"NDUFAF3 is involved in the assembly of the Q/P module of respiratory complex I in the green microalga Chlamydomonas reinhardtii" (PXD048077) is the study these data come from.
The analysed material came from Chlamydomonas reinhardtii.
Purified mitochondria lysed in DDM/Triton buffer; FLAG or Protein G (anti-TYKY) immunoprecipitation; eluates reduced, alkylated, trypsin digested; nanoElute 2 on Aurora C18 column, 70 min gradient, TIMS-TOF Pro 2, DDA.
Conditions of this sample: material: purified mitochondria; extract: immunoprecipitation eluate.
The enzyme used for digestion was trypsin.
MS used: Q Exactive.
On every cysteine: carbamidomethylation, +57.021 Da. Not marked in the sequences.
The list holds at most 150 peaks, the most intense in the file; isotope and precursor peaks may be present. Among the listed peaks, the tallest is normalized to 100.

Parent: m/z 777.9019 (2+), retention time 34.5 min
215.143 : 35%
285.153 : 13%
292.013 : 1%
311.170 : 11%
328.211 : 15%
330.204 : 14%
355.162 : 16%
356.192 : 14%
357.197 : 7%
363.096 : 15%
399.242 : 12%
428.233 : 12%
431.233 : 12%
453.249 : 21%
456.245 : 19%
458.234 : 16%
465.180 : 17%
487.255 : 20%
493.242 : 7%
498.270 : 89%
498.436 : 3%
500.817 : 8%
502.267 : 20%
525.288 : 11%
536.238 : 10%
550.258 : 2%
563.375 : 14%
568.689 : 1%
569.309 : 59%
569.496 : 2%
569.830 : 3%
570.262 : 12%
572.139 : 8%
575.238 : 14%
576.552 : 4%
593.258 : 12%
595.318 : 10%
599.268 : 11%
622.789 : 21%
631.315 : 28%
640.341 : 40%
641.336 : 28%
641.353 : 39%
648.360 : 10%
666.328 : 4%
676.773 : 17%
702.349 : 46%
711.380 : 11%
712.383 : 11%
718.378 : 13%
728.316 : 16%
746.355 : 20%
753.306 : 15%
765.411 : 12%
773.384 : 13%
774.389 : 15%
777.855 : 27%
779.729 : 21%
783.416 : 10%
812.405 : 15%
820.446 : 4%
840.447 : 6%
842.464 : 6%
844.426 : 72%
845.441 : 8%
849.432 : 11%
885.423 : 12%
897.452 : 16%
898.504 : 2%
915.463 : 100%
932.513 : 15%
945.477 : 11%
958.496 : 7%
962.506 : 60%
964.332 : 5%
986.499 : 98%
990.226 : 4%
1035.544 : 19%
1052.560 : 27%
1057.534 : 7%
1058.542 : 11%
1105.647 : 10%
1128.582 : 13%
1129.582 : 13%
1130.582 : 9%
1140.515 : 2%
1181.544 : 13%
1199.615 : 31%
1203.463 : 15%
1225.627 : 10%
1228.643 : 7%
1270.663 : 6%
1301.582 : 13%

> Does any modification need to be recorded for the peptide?
No, nothing to report.

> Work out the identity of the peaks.
915.463 (y11) | 986.499 (y12) | 498.270 (b7) | 844.426 (y10) | 569.309 (b8) | 702.349 (y8) | 640.341 (b9) | 1199.615 (y15) | 631.315 (y7) | 502.267 (y6) | 458.234 (y11^2) | 897.452 (y11-H2O) | 356.192 (b5) | 1128.582 (y14) | 285.153 (b4) | 773.384 (y9) | 1129.582 (y14 iso1) | 431.233 (y5) | 711.380 (b10) | 712.383 (b10 iso1) | 1130.582 (y14 iso2) | 1057.534 (y13) | 357.197 (b5 iso1) | 1270.663 (y16)

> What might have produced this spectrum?
AAAAAAAAAAAAAEAAAGGR
Match probability: 0.99